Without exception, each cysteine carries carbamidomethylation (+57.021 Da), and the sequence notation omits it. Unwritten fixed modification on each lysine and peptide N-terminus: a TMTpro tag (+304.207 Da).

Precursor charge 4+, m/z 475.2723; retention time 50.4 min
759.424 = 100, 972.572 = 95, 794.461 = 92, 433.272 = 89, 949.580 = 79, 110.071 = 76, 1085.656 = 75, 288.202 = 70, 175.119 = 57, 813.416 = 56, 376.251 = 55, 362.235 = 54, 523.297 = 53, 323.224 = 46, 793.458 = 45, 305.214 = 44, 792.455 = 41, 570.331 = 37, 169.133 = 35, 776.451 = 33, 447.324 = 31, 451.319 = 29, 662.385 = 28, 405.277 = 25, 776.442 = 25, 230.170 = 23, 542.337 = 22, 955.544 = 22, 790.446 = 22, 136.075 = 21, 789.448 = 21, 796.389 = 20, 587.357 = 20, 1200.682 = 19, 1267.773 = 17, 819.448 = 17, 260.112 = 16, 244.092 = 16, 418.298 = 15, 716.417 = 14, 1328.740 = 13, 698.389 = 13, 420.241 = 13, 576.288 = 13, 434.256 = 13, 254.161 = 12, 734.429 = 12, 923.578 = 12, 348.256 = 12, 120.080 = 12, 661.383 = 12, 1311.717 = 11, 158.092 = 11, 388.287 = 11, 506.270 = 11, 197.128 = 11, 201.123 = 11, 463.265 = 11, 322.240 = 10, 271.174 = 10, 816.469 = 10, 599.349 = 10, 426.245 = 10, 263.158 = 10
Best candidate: QHQDIPVPRPPGPR
Certainty: 99%
PTMs: only the fixed ones
Monoisotopic mass: 1897.0607 Da
Explained intensity: 52%
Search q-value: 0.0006
Source protein: Protein sel-1 homolog 1 (Sel1l, Q9Z2G6)
Species: Mus musculus
Neutral mass: 1897.060 Da
Stretches of unproven order: P6-V7, P8-R9, P11-P13
Fragment matches:
- y7-17, 759.424
- y9, 972.572
- b1, 433.272
- immonium H, 110.071
- y10, 1085.656
- y1, 175.119
- b4, 813.416
- y5, 523.297
- whole tag, 305.214
- b2, 570.331
- int PV-28, 169.133
- y7, 776.451
- a1, 405.277
- b11-18^2, 776.442
- a2, 542.337
- y9-17, 955.544
- b4-17, 796.389
- y11, 1200.682
- int QD, 244.092
- y12, 1328.740
- b3, 698.389
- y2-18, 254.161
- y12-17, 1311.717
- y1-17, 158.092
- y5-17, 506.270
- int PV, 197.128
- y4, 426.245

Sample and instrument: The specimen is from Mus musculus. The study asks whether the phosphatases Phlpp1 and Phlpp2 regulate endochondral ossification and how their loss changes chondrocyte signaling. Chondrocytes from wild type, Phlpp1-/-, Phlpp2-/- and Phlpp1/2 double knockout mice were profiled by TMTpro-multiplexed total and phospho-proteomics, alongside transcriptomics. The sample: material: chondrocytes; extract: total protein (unenriched); fraction: 12. enzyme=trypsin. Instrument | Orbitrap Fusion Lumos.